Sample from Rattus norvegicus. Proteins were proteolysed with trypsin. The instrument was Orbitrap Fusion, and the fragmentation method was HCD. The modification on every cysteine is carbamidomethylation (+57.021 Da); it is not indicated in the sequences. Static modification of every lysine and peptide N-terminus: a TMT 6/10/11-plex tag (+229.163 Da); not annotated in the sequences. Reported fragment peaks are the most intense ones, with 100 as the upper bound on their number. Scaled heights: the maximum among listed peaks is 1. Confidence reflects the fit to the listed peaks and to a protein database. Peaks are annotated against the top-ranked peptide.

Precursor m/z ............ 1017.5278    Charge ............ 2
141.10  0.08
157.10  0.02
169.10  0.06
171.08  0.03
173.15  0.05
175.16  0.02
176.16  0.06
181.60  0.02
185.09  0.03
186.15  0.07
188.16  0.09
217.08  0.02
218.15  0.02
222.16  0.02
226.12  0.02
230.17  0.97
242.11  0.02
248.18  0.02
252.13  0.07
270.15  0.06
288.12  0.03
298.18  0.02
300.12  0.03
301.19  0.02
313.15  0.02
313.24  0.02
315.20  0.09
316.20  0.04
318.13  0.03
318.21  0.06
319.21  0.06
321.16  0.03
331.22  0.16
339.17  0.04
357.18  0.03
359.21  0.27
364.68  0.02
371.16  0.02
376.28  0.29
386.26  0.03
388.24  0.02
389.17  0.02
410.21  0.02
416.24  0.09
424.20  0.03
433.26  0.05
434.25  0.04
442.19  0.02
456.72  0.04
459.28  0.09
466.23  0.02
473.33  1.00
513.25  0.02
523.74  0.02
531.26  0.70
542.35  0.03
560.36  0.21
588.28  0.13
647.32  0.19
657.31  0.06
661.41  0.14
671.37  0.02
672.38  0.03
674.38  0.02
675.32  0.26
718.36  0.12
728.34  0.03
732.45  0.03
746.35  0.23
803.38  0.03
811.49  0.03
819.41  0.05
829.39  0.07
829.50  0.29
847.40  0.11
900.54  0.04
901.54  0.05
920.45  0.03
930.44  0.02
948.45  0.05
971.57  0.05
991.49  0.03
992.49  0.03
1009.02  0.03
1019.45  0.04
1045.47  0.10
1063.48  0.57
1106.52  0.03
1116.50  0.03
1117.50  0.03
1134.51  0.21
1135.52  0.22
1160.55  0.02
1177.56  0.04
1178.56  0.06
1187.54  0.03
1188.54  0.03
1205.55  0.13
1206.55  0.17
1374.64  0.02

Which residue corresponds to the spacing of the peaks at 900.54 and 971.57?
The step is 71.03; alanine (A) has residue mass 71.04 and matches it.

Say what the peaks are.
{"y2": 473.33, "tag ion": 230.17, "b3": 531.26, "b9": 1063.48, "y1": 376.28, "y6": 829.50, "b1": 359.21, "b5": 675.32, "b6": 746.35, "b10 iso1": 1135.52, "y3": 560.36, "b10": 1134.51, "a5": 647.32, "b11 iso1": 1206.55, "a1": 331.22, "y4": 661.41, "b4": 588.28, "b11": 1205.55, "a6": 718.36, "b7": 847.40, "b9-18": 1045.47, "b2": 416.24, "int(AP-28)": 141.10, "int(PAT-18)": 252.13, "b7-18": 829.39, "a11 iso1": 1178.56, "b5-18": 657.31, "int(AP)": 169.10, "int(PAT)": 270.15, "a7": 819.41, "y8": 971.57, "y7 iso1": 901.54, "b8": 948.45, "a11": 1177.56, "y7": 900.54, "int(TDA)": 288.12, "a10": 1106.52, "y5": 732.45, "int(PATS)": 357.18, "int(SP)": 185.09, "b11-18 iso1": 1188.54, "y6-18": 811.49, "int(TTD-18)": 300.12, "b6-18": 728.34, "precursor-17(2+)": 1009.02, "a8": 920.45, "y3-18": 542.35, "b10-18 iso1": 1117.50, "b10-18": 1116.50, "int(TTD)": 318.13, "b11-18": 1187.54, "a2": 388.24, "b8-18": 930.44, "int(TD)": 217.08, "int(ATTD)": 389.17, "b3-18": 513.25, "int(SP-28)": 157.10}

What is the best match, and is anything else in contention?
EGDGSATTDAAPATSPK
ID confidence: 0.99

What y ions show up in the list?
y1, y2, y3, y4, y5, y6, y7 and y8.

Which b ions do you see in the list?
b1, b2, b3, b4, b5, b6, b7, b8, b9, b10 and b11.

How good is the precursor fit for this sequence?
Calculated m/z 1017.5232 implies an error of +4.5 ppm.

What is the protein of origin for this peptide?
Neuromodulin (Gap43, P07936), residues 82 to 98.